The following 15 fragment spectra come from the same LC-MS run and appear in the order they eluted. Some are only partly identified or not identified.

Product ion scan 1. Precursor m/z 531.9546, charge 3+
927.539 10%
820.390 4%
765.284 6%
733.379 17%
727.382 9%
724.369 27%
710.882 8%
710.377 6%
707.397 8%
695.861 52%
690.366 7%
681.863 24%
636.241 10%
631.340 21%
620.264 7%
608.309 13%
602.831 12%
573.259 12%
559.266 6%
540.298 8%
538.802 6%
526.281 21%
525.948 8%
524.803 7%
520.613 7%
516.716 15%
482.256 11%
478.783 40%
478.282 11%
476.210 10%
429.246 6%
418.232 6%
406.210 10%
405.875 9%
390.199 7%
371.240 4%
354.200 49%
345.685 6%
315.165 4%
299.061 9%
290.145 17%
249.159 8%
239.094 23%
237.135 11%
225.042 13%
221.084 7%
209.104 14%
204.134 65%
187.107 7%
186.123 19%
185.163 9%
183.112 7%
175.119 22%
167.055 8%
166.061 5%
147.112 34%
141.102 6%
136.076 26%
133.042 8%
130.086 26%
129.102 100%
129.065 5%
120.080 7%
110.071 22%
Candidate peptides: {"(+26)-VGRRPDQQLQGEGK": "80%"}
Observed mass: 1592.842 Da
Peak annotations: [(129.102, "y1-H2O"), (204.134, "y2"), (695.861, "b12++"), (354.200, "b6++"), (147.112, "y1"), (724.369, "b13++"), (130.086, "y1-NH3"), (631.340, "y6"), (526.281, "parent-NH3+++"), (186.123, "y2-H2O"), (602.831, "b10++"), (478.282, "b4-NH3"), (482.256, "b8++"), (707.397, "b6"), (525.948, "parent-H2O+++"), (187.107, "y2-NH3"), (390.199, "y4"), (183.112, "b2"), (690.366, "b6-NH3"), (538.802, "b9++"), (345.685, "b6-NH3++"), (418.232, "b7++"), (315.165, "y3-H2O")]

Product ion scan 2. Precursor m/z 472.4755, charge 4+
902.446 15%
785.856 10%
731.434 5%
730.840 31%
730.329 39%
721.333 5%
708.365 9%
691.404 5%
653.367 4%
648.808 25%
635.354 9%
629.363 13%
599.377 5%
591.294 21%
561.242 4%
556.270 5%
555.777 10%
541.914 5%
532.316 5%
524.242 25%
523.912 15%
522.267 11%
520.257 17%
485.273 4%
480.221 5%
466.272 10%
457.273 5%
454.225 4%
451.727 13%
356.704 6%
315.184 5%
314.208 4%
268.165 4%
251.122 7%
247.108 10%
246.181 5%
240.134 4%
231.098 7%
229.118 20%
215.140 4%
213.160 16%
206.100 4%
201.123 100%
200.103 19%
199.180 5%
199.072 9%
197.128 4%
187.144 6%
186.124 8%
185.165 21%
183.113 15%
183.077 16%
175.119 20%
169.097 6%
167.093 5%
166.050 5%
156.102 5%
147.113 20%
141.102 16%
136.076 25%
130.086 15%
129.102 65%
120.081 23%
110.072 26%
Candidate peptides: {"DLAQYDAAHH(cam)EEFKR": "70%"}
Observed mass: 1885.873 Da
Peak annotations: [(201.123, "a2"), (110.072, "H immonium"), (648.808, "y10++"), (136.076, "Y immonium"), (120.081, "F immonium"), (591.294, "y9++"), (175.119, "y1"), (229.118, "b2"), (200.103, "internal-AQ"), (520.257, "y7++"), (902.446, "y6"), (451.727, "y6++"), (785.856, "y12-NH3++"), (555.777, "y8++"), (708.365, "y5"), (721.333, "y11-H2O++")]

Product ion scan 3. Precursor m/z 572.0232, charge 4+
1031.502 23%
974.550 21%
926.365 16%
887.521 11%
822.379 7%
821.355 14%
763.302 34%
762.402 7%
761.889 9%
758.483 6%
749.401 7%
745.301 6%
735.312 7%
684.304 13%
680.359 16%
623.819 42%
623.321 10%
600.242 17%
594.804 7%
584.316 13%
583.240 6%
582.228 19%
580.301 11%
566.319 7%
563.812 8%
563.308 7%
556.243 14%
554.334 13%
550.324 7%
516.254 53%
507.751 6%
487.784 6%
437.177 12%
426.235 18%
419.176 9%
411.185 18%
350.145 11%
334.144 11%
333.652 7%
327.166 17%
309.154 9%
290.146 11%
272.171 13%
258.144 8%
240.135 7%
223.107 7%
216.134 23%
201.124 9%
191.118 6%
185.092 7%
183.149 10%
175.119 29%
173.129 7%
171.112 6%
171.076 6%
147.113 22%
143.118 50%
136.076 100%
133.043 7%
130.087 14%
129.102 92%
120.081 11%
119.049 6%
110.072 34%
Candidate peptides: {"(+26)-EGHSYYYISKPIHQHEDR": "80%"}
Observed mass: 2284.064 Da
Peak annotations: [(136.076, "Y immonium"), (516.254, "y8++"), (623.819, "y10++"), (110.072, "H immonium"), (763.302, "b6"), (175.119, "y1"), (1031.502, "y8"), (216.134, "internal-SK"), (582.228, "b5-H2O"), (411.185, "y6++"), (600.242, "b5"), (926.365, "b7"), (680.359, "y11++"), (821.355, "y6"), (556.243, "y4"), (684.304, "y5"), (437.177, "b4"), (290.146, "y2"), (350.145, "b3"), (334.144, "y5-NH3++"), (580.301, "y9++"), (761.889, "y12++"), (201.124, "internal-IS"), (735.312, "a6"), (173.129, "internal-IS-CO"), (185.092, "a2"), (333.652, "y5-H2O++"), (745.301, "b6-H2O")]

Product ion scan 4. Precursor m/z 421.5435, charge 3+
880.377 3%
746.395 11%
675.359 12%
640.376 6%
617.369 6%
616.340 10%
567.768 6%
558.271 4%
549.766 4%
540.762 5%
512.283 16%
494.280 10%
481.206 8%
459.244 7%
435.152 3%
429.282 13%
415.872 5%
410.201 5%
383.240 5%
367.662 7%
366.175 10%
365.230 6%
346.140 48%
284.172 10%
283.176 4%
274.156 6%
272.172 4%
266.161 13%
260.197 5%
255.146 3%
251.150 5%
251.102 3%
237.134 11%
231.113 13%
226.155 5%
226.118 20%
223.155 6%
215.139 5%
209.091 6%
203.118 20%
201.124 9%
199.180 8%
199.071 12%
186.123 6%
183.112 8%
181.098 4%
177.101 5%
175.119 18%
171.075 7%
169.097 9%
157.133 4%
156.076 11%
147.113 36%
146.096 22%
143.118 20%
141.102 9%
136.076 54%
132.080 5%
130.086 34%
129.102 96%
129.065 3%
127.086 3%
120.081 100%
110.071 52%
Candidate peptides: {"(+26)-FGDYNKEVHK": "85%"}
Mass error: -0.4 ppm; Share of listed intensity explained: 65%; Observed mass: 1261.609 Da
Peak annotations: [(120.081, "F immonium"), (129.102, "y1-H2O"), (136.076, "Y immonium"), (110.071, "H immonium"), (346.140, "b3"), (147.113, "y1"), (130.086, "y1-NH3"), (146.096, "a1"), (203.118, "a2"), (512.283, "y4"), (231.113, "b2"), (266.161, "y2-H2O"), (237.134, "internal-VH"), (284.172, "y2"), (366.175, "internal-EVH"), (367.662, "b6-NH3++"), (459.244, "y7++"), (365.230, "y3-H2O"), (640.376, "y5"), (383.240, "y3"), (415.872, "parent-NH3+++"), (880.377, "b7")]

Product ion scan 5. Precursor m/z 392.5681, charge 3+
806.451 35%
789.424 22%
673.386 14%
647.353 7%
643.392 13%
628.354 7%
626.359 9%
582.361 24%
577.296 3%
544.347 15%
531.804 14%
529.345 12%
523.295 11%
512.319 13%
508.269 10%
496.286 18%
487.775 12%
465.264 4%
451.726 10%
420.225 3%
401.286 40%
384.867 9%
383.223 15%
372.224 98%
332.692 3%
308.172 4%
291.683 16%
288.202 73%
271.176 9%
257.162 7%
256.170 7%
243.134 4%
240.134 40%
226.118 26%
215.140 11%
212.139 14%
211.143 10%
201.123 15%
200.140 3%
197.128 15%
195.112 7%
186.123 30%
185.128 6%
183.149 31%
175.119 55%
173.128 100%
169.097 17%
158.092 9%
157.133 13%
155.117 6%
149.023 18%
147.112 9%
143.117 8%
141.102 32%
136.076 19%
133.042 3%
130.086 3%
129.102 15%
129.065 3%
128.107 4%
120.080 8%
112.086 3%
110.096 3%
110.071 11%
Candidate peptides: {"LAK(cam)YNQLLR": "90%"}
Mass error: +0.2 ppm; Share of listed intensity explained: 37%; Observed mass: 1174.682 Da
Peak annotations: [(288.202, "y2"), (175.119, "y1"), (401.286, "y3"), (806.451, "y6"), (789.424, "y6-NH3"), (136.076, "Y immonium"), (496.286, "y7++"), (531.804, "y8++"), (157.133, "a2"), (643.392, "y5"), (512.319, "y4-NH3"), (487.775, "y7-NH3++"), (529.345, "y4"), (523.295, "y8-NH3++"), (626.359, "y5-NH3"), (158.092, "y1-NH3"), (271.176, "y2-NH3"), (647.353, "b5"), (185.128, "b2"), (112.086, "R-NH3 immonium"), (420.225, "internal-AK(cam)Y")]

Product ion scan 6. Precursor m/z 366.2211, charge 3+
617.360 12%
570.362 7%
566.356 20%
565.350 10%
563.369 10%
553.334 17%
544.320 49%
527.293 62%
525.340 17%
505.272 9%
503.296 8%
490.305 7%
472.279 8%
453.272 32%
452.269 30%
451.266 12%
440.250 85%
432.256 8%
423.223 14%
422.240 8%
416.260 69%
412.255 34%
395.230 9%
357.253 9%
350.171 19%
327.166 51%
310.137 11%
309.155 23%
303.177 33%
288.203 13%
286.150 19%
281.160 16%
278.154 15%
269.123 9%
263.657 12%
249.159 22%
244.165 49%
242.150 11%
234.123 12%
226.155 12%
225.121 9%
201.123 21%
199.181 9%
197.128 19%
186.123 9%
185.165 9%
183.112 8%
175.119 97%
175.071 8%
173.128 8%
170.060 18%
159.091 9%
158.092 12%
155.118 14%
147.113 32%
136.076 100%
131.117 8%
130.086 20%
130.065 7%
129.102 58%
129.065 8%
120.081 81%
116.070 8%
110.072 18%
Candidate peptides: {"(+26)-KGDIIQLQR": "80%"}
Observed mass: 1095.641 Da
Peak annotations: [(175.119, "y1"), (440.250, "b4"), (416.260, "y3"), (527.293, "y4-NH3"), (327.166, "b3"), (544.320, "y4"), (412.255, "a4"), (303.177, "y2"), (309.155, "b3-H2O"), (286.150, "y2-NH3"), (553.334, "b5"), (525.340, "a5"), (155.118, "b1"), (423.223, "b4-NH3"), (158.092, "y1-NH3"), (310.137, "b3-NH3"), (422.240, "b4-H2O")]

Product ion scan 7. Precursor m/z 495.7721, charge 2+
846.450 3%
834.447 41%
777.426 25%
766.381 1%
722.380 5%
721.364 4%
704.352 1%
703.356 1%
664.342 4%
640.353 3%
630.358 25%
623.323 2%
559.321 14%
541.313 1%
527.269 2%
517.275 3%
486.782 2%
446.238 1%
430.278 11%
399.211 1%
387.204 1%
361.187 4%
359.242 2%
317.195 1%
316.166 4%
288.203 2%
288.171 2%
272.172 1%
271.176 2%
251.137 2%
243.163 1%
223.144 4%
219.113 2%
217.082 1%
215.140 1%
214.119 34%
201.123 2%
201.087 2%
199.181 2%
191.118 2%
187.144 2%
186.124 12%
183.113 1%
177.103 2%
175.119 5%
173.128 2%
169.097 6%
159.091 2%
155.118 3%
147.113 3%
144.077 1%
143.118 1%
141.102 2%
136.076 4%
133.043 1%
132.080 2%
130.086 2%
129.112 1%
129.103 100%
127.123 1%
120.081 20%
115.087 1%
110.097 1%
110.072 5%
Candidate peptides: {"(cam)-VGFAEAARL": "70%"}
Observed mass: 989.530 Da
Peak annotations: [(129.103, "a1"), (834.447, "y8"), (214.119, "b2"), (777.426, "y7"), (630.358, "y6"), (120.081, "F immonium"), (559.321, "y5"), (186.124, "a2"), (430.278, "y4"), (361.187, "b3"), (288.203, "y2"), (359.242, "y3"), (191.118, "internal-FA-CO"), (201.087, "internal-AE"), (271.176, "y2-NH3"), (219.113, "internal-FA"), (541.313, "y5-H2O"), (129.112, "R immonium")]

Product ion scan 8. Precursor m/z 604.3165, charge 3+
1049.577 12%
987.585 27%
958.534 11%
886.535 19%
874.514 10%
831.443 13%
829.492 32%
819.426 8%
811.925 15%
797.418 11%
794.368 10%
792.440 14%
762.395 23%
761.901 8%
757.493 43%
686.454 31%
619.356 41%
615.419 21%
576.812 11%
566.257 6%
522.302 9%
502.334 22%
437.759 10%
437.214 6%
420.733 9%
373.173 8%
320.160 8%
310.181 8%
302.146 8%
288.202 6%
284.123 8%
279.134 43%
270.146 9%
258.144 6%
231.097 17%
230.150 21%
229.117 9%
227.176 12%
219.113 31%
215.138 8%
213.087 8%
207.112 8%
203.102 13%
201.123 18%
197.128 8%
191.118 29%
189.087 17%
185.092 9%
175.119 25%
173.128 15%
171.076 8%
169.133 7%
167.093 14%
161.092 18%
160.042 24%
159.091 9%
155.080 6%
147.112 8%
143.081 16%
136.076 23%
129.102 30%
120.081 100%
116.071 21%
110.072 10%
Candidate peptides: {"STVEELH(cam)EPIPSLFR": "75%"}
Observed mass: 1809.928 Da
Peak annotations: [(120.081, "F immonium"), (619.356, "y5"), (829.492, "y7"), (175.119, "y1"), (762.395, "y12++"), (161.092, "a2"), (189.087, "b2"), (811.925, "y13++"), (576.812, "y9++"), (958.534, "y8"), (110.072, "H immonium"), (270.146, "b3-H2O"), (522.302, "y4"), (310.181, "y5++"), (171.076, "b2-H2O"), (566.257, "internal-EELH(cam)"), (437.214, "internal-ELH(cam)")]

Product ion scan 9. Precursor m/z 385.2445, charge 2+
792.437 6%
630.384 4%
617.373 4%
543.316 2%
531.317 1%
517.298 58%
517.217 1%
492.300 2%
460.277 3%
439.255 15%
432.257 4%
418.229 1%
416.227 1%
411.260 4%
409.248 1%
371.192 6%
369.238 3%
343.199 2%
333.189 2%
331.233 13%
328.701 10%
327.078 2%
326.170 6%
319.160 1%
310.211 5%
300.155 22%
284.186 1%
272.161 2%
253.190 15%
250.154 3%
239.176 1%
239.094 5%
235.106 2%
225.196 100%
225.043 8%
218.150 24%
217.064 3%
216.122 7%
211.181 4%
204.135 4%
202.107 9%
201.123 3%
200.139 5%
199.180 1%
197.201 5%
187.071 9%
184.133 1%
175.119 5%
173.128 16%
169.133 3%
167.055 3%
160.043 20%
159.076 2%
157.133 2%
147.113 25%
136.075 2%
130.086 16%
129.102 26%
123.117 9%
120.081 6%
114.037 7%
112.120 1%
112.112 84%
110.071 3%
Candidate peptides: {"(+26)-LIGELAK": "90%"}
Mass error: -0.1 ppm; Share of listed intensity explained: 70%; Observed mass: 768.474 Da
Peak annotations: [(225.196, "a2"), (112.112, "a1"), (517.298, "y5"), (129.102, "y1-H2O"), (147.113, "y1"), (218.150, "y2"), (300.155, "internal-IGE"), (130.086, "y1-NH3"), (253.190, "b2"), (439.255, "b4"), (331.233, "y3"), (187.071, "internal-GE"), (371.192, "internal-GELA"), (200.139, "y2-H2O"), (310.211, "b3"), (411.260, "a4"), (630.384, "y6"), (201.123, "y2-NH3"), (460.277, "y4"), (159.076, "internal-GE-CO")]

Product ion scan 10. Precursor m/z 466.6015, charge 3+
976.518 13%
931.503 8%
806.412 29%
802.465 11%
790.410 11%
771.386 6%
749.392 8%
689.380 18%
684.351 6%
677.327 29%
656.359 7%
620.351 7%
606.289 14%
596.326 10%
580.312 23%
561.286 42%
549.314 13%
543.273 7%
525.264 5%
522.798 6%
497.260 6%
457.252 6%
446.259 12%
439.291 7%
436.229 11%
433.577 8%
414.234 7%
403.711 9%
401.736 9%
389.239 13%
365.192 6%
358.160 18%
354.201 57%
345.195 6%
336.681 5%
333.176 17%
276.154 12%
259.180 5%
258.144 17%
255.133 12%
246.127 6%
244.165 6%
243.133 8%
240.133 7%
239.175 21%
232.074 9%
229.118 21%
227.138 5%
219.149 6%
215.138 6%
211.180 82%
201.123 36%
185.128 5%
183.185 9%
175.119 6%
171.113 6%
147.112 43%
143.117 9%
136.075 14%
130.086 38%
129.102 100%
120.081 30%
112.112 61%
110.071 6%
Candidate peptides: {"(+26)-VLDLELKGDIEK": "85%"}
Mass error: +0.9 ppm; Share of listed intensity explained: 60%; Observed mass: 1396.783 Da
Peak annotations: [(129.102, "y1-H2O"), (211.180, "a2"), (354.201, "b3"), (147.112, "y1"), (561.286, "y5"), (130.086, "y1-NH3"), (201.123, "internal-LD-CO"), (580.312, "y10++"), (229.118, "internal-LD"), (239.175, "b2"), (689.380, "y6"), (358.160, "internal-DLE"), (258.144, "y2-H2O"), (389.239, "y3"), (276.154, "y2"), (802.465, "y7"), (596.326, "b5"), (401.736, "y7++"), (243.133, "internal-LE"), (931.503, "y8"), (543.273, "y5-H2O"), (414.234, "internal-LKGD"), (522.798, "y9++"), (215.138, "internal-LE-CO"), (457.252, "y8-H2O++"), (345.195, "y6++"), (336.681, "y6-NH3++")]

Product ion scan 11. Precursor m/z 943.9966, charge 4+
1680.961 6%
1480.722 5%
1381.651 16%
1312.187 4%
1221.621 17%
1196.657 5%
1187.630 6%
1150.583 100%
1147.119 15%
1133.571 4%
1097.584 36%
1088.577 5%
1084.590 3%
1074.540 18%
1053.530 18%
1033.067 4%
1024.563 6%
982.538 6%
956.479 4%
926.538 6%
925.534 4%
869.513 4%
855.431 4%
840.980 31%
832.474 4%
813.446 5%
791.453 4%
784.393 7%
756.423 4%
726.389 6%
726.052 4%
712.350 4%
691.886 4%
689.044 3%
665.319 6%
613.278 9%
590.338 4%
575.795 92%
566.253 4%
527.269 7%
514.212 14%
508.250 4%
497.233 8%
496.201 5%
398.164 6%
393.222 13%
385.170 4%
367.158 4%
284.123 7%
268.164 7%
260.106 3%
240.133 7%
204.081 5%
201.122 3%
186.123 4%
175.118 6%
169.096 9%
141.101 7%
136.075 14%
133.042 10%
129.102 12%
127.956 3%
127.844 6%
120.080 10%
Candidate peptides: no reliable match
Observed mass: 3771.957 Da

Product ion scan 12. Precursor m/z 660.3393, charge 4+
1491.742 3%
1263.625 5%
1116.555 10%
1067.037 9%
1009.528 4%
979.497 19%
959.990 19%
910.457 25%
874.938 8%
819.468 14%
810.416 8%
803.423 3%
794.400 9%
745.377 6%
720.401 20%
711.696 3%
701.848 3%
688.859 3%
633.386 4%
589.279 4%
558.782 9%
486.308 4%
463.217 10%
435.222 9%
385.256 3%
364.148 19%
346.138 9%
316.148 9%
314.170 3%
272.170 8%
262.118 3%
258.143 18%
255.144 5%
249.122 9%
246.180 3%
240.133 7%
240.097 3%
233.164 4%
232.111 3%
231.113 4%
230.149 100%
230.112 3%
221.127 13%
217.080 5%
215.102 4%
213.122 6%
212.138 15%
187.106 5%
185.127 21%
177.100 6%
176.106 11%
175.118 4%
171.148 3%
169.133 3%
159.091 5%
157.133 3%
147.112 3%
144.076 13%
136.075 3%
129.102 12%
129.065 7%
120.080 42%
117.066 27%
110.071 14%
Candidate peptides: {"(cam)-SLFTDVVAEKDLFHC(cam)VSFTLPR": "65%"}
Observed mass: 2637.328 Da
Peak annotations: [(230.149, "a2"), (120.080, "F immonium"), (117.066, "a1"), (910.457, "y15++"), (720.401, "y6"), (979.497, "y8"), (364.148, "internal-FTD"), (258.143, "b2"), (819.468, "y7"), (110.071, "H immonium"), (221.127, "internal-FT-CO"), (1116.555, "y9"), (463.217, "internal-FTDV"), (794.400, "y20+++"), (1067.037, "y18++"), (316.148, "internal-TDV"), (346.138, "internal-FTD-H2O"), (249.122, "internal-FT"), (435.222, "internal-VSFT"), (558.782, "y9++"), (810.416, "y13++"), (272.170, "y2"), (874.938, "y14++"), (240.133, "b2-H2O"), (745.377, "y19+++"), (217.080, "internal-TD"), (1263.625, "y10"), (255.144, "y2-NH3"), (187.106, "internal-VS"), (1009.528, "y17++"), (175.118, "y1"), (231.113, "internal-FT-H2O"), (215.102, "internal-DV"), (711.696, "y18+++"), (688.859, "y11++"), (1491.742, "y12"), (385.256, "y3"), (314.170, "internal-DVV")]

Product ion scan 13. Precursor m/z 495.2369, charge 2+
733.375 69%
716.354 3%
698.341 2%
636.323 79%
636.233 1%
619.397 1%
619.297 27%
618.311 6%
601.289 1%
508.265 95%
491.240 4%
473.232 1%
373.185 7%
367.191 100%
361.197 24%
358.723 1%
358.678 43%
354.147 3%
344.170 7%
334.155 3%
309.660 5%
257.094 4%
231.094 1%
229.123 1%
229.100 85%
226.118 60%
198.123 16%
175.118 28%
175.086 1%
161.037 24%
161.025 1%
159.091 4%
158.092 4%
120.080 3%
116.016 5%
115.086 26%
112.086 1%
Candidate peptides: no confident match
Observed mass: 988.459 Da

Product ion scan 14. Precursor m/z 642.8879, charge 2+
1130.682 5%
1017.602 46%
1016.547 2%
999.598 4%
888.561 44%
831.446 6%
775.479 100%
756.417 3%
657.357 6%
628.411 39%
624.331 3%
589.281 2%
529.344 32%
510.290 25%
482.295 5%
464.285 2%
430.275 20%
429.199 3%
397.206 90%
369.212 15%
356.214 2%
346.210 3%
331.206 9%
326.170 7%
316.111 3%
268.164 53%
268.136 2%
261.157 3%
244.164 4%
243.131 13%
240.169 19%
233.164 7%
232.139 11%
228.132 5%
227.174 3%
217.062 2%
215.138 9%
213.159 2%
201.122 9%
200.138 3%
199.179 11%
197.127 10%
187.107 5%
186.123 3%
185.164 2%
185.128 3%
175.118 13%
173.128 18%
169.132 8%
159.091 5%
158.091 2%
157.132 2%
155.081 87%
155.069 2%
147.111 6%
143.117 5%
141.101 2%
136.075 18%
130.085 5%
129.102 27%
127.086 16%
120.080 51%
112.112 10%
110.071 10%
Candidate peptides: {"(+26)-AGIEIFVVVVGR": "90%"}
Mass error: +0.8 ppm; Share of listed intensity explained: 77%; Observed mass: 1283.761 Da
Peak annotations: [(775.479, "y7"), (397.206, "b4"), (155.081, "b2"), (268.164, "b3"), (120.080, "F immonium"), (1017.602, "y9"), (888.561, "y8"), (628.411, "y6"), (529.344, "y5"), (510.290, "b5"), (430.275, "y4"), (240.169, "a3"), (127.086, "a2"), (369.212, "a4"), (175.118, "y1"), (243.131, "internal-IE"), (232.139, "y2"), (331.206, "y3"), (215.138, "internal-IE-CO"), (233.164, "internal-IF-CO"), (657.357, "b6"), (482.295, "a5"), (1130.682, "y10"), (999.598, "y9-H2O"), (261.157, "internal-IF"), (346.210, "internal-FVV"), (158.091, "y1-NH3"), (356.214, "internal-IEI")]

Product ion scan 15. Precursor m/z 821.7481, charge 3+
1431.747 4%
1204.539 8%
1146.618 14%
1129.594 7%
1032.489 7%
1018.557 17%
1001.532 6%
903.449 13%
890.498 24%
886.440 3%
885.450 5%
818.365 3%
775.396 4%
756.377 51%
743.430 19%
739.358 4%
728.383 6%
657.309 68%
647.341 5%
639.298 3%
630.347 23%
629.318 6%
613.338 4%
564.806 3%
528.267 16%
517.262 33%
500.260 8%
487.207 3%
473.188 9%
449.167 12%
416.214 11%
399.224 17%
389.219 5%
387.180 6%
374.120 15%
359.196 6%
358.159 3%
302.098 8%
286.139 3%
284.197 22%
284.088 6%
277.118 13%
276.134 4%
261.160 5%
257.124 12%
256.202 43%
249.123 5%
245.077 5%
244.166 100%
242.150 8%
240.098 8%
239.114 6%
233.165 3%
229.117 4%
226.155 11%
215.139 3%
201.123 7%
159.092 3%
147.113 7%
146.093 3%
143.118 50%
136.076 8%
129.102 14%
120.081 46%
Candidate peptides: {"(cam)-ILDEEVFEGDIQQFLITGDPK": "75%"}
Observed mass: 2462.222 Da
Peak annotations: [(244.166, "y2"), (657.309, "b5"), (756.377, "b6"), (143.118, "a1"), (120.081, "F immonium"), (256.202, "a2"), (517.262, "y5"), (890.498, "y8"), (630.347, "y6"), (284.197, "b2"), (743.430, "y7"), (399.224, "b3"), (1018.557, "y9"), (528.267, "b4"), (374.120, "internal-DEE"), (1146.618, "y10"), (129.102, "y1-H2O"), (903.449, "b7"), (277.118, "internal-FE"), (257.124, "internal-QQ"), (449.167, "internal-FEGD"), (226.155, "y2-H2O"), (416.214, "y4"), (473.188, "internal-DEEV"), (1204.539, "b10"), (302.098, "internal-EGD"), (242.150, "internal-IQ"), (1129.594, "y10-NH3"), (1032.489, "b8"), (201.123, "internal-LD-CO"), (147.113, "y1"), (1001.532, "y9-NH3"), (359.196, "y3"), (284.088, "internal-EGD-H2O"), (728.383, "a6"), (629.318, "a5"), (261.160, "internal-FL"), (245.077, "internal-DE"), (249.123, "internal-FE-CO"), (389.219, "internal-QFL"), (276.134, "internal-QF"), (1431.747, "y13"), (229.117, "internal-LD"), (564.806, "y10-H2O++"), (233.165, "internal-FL-CO"), (487.207, "internal-LDEE"), (358.159, "internal-LDE"), (215.139, "internal-IT"), (286.139, "internal-GDI"), (639.298, "b5-H2O")]

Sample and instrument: Sample from Homo sapiens. Recorded for this sample: strain: LN308 glioblastoma cell line; material: conditioned medium (secretome); medium: serum-free DMEM; extract: ethanol-precipitated proteins, tryptic digest. The peptides result from digestion with trypsin. Acquisition: HCD on Q Exactive.